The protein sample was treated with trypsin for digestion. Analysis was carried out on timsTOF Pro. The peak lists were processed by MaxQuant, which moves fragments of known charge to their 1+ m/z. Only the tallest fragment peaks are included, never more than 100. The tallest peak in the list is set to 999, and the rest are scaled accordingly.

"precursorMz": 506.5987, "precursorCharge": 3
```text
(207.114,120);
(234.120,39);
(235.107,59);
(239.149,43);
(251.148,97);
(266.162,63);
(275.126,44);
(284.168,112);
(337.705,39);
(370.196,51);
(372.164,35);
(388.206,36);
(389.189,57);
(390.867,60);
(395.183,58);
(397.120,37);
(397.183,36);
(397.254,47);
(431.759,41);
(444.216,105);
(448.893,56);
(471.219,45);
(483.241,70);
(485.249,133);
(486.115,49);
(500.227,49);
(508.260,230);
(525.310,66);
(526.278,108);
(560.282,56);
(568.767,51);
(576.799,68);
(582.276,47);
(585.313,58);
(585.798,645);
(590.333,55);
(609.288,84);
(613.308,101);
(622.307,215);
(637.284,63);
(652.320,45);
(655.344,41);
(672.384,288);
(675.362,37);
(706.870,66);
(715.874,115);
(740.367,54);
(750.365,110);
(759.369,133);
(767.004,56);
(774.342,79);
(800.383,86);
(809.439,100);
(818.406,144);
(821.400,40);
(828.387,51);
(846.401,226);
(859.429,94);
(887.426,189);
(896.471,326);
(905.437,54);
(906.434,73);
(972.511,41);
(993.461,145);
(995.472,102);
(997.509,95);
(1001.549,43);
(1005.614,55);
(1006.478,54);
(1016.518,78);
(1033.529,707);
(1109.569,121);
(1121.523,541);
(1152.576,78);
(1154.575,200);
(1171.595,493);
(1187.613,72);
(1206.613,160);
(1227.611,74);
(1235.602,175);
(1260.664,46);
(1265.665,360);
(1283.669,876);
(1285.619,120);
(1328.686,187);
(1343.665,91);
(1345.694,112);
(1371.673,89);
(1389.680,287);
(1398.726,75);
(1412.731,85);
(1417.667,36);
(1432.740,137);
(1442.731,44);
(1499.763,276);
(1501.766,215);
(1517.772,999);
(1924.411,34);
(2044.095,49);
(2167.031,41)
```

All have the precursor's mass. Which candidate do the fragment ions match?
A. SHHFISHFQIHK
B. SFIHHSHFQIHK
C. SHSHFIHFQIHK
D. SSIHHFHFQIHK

Option B.

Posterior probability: 99%
Identified fragments: 284.168 is y2; 397.254 is y3; 525.310 is y4; 672.384 is y5; 809.439 is y6; 896.471 is y7; 1033.529 is y8; 585.798 is y9++; 390.867 is y9+++; 1283.669 is y10; 715.874 is y11++; 235.107 is b2; 485.249 is b4; 622.307 is b5; 846.401 is b7; 993.461 is b8; 1121.523 is b9; 1371.673 is b11; 266.162 is y2-H2O; 508.260 is y8-H2O++; 1152.576 is y9-H2O; 1265.665 is y10-H2O; 1412.731 is y11-H2O; 706.870 is y11-H2O++; 234.120 is b4-H2O++; 828.387 is b7-H2O; 609.288 is b10-NH3++; 207.114 is a2; 818.406 is a7; 1343.665 is a11; 1517.772 is parent; 251.148 is internal-IH; 275.126 is internal-HH; 372.164 is internal-SHF; 388.206 is internal-IHH; 500.227 is internal-SHFQ; 526.278 is internal-HFQI